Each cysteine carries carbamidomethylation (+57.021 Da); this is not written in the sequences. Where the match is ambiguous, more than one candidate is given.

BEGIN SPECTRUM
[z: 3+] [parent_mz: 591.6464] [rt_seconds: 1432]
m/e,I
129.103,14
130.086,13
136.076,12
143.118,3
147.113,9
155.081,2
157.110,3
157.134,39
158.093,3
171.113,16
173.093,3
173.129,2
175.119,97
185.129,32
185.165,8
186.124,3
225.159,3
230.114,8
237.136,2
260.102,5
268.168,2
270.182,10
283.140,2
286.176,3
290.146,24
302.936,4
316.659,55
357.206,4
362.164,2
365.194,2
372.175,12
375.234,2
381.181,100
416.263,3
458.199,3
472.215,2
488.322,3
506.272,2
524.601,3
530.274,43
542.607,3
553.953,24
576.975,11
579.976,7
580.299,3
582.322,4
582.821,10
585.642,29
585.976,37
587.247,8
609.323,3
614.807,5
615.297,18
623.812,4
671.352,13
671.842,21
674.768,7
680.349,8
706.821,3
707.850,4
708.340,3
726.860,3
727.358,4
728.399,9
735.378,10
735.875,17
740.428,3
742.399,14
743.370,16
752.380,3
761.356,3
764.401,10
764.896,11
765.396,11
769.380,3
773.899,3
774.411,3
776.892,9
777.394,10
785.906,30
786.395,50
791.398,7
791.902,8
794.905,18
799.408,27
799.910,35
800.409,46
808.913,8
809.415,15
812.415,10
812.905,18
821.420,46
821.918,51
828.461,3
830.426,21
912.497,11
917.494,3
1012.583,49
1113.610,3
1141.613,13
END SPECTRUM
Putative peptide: IATQLTLRDEGREDR (confidence 98%)
PTMs: none | Monoisotopic mass: 1771.9177 Da | Mass error: -0.2 ppm | Explained intensity: 72% | Backbone bonds with an ion: 9 of 14 | Species: Frankia alni | Neutral mass: 1771.917 Da | Order not shown by the fragments: T6-D9, G11-E13
Fragment annotation: y6^2 at 381.181, y1 at 175.119, y5^2 at 316.659, y14-17^2 at 821.918, y13-17^2 at 786.395, b9 at 1012.583, b14^2+i at 800.409, y14-18^2 at 821.420, y13^3 at 530.274, a2 at 157.134, prec-17^3 at 585.976, b14^2 at 799.910, b2 at 185.129, y13-18^2 at 785.906, prec-18^3 at 585.642, y2 at 290.146, y14^3 at 553.953, y14^2 at 830.426, y11-17^2 at 671.842, y10-17^2 at 615.297, y13^2 at 794.905, y12-17^2 at 735.875, b13^2 at 742.399, b10 at 1141.613, y11-18^2 at 671.352, y6-18^2 at 372.175, y12-18^2 at 735.378, internal-TQ at 230.114, b14-17^2+i at 791.902, y11^2 at 680.349, b14-17^2 at 791.398, y10-18^2 at 614.807, y10^2 at 623.812, y1-17 at 158.093, y6 at 761.356, b3 at 286.176, y1-18 at 157.110, internal-AT at 173.093, internal-RDEG at 458.199, internal-AT-18 at 155.081, internal-EGRE at 472.215, b3-18 at 268.168

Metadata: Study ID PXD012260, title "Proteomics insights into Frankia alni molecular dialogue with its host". Sample organism: Frankia alni ACN14a. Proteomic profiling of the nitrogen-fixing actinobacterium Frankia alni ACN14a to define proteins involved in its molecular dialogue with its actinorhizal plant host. Recorded for this sample: strain: ACN14a. Digestion protease: trypsin. Note that the instrument was Q Exactive.